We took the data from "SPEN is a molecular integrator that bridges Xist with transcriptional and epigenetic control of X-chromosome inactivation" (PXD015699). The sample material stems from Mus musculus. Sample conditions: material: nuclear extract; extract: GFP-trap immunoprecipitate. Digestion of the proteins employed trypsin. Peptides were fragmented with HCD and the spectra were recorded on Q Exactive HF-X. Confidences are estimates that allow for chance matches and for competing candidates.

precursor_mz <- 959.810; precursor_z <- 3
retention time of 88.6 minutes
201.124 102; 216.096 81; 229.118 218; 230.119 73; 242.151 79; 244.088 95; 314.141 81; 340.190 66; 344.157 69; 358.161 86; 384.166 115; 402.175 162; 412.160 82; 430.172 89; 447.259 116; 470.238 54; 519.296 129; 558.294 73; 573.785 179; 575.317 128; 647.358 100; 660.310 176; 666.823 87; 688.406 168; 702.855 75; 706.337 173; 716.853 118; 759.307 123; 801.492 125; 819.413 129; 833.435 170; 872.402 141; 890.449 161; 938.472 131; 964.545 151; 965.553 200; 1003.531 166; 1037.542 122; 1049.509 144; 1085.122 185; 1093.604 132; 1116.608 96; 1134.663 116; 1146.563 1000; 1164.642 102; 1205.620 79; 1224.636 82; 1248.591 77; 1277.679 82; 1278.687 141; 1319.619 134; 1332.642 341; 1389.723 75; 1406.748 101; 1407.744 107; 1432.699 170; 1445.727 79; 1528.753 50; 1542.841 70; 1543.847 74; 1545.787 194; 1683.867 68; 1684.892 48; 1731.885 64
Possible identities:
1. EGGWPTAAHNNIALIWPSEWQMIQK, probability 0.90
Modifications: none
Monoisotopic mass: 2876.4068 Da
Bonds covered: 9 of 24
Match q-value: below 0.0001
Protein: Ubiquitin carboxyl-terminal hydrolase 48 (Usp48, Q3V0C5)
Position in protein: 802-826
Residues whose order the peaks leave open: E1-W4, P5-A13, S18-E19, M22-K25
Fragment annotation: 519.30 y4, 647.36 y5, 833.44 y6, 1049.51 y8, 1146.56 y9, 573.79 y9^2, 1332.64 y10, 666.82 y10^2, 1445.73 y11, 1224.64 y21^2, 430.17 b4, 1319.62 b13, 660.31 b13^2, 1432.70 b14, 716.85 b14^2, 1545.79 b15, 412.16 b4-H2O, 1528.75 b15-NH3, 216.10 a3, 402.18 a4, 242.15 int. IQ